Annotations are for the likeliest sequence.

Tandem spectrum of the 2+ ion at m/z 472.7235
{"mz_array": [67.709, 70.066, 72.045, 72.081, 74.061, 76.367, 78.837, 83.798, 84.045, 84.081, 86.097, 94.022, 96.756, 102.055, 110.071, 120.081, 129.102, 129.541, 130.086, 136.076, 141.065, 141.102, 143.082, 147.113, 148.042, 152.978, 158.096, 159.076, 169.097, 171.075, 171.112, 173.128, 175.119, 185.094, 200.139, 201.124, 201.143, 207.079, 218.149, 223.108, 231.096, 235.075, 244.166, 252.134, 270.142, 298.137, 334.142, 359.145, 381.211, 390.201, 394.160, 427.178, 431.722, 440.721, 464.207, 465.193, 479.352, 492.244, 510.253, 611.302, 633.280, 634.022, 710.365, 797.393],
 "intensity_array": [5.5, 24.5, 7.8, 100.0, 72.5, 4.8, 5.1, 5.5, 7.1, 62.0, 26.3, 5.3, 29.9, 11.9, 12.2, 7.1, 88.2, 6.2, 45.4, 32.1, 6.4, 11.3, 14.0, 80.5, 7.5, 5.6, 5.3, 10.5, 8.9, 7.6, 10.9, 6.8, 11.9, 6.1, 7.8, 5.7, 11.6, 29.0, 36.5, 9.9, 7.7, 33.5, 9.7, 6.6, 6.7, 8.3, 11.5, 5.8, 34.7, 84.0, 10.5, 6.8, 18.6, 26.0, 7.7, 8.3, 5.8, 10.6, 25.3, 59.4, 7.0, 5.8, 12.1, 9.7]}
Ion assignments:
ion	m/z
y1	147.113
y2	218.149
y3	381.211
y4	510.253
y5	611.302
y6	710.365
y7	797.393
b2	235.075
b3	334.142
y1-H2O	129.102
y1-NH3	130.086
y2-H2O	200.139
y2-NH3	201.124
y4-H2O	492.244
y7-H2O²⁺	390.201
b2-CH4SO	171.075
b3-CH4SO	270.142
a2	207.079
precursor-CH4SO²⁺	440.721
precursor-NH3²⁺	464.207
internal TE	231.096
internal TEY	394.160
internal TEYA	465.193
immonium V	72.081
immonium T	74.061
immonium E-H2O	84.045
immonium K-NH3	84.081
immonium E	102.055
immonium Y	136.076
Proposed peptides:
1. M[Oxidation]SVTEYAK (confidence 0.99)
Formula: C40H65N9O15S
Calculated monoisotopic mass: 943.4321 Da
Bond coverage: 7 of 7
Source protein: glutamate carboxypeptidase II (TRIADDRAFT_64334, B3SAI0)
Location: 522-529
Measured neutral mass: 943.432 Da

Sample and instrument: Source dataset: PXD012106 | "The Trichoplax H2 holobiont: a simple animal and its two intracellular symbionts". Biological source: Trichoplax sp. H2. Recorded for this sample: material: whole animals. Proteolytic enzyme: trypsin. The instrument was Q Exactive, and the fragmentation method was HCD.